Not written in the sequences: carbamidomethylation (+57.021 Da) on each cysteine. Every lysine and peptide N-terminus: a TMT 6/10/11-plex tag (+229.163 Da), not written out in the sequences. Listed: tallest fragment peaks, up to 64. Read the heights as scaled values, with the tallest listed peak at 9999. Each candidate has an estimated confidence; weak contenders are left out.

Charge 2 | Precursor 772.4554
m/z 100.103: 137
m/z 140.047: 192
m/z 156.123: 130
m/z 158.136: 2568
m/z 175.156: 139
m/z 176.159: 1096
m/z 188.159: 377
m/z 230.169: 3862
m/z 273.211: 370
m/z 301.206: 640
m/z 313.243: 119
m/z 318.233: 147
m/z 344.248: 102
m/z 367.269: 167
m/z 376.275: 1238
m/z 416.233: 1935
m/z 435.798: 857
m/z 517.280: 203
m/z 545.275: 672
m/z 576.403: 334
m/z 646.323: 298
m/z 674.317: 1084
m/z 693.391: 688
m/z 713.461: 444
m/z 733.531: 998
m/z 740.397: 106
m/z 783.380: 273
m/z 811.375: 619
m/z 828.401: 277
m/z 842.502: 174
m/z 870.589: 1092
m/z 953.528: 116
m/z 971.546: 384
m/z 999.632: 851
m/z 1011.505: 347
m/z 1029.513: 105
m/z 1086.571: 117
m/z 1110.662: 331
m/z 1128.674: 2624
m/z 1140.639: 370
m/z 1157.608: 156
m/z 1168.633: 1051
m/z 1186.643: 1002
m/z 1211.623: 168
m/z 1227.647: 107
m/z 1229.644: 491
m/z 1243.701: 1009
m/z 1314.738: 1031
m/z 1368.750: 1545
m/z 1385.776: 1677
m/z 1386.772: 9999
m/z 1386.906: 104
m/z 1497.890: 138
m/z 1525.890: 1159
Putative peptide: ADEEHKK
Certainty: 0.99
Molecular formula: C59[13C]12H117N14[15N]3O20 | Mass error: -0.8 ppm | Share of listed intensity explained: 42% | Precursor neutral mass: 1542.896 Da
Assigned peaks: 376.275 (y1); 733.531 (y2); 870.589 (y3); 999.632 (y4); 1128.674 (y5); 1243.701 (y6); 301.206 (b1); 416.233 (b2); 545.275 (b3); 674.317 (b4); 811.375 (b5); 1168.633 (b6); 1110.662 (y5-H2O); 273.211 (a1); 517.280 (a3); 646.323 (a4); 783.380 (a5); 1140.639 (a6); 230.169 (whole tag)

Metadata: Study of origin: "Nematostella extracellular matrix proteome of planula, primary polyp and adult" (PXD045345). Organism: Nematostella vectensis. Experimental condition: material: decellularized mesoglea (extracellular matrix). Digest: trypsin. The mass spectrometer used for acquisition was Q Exactive.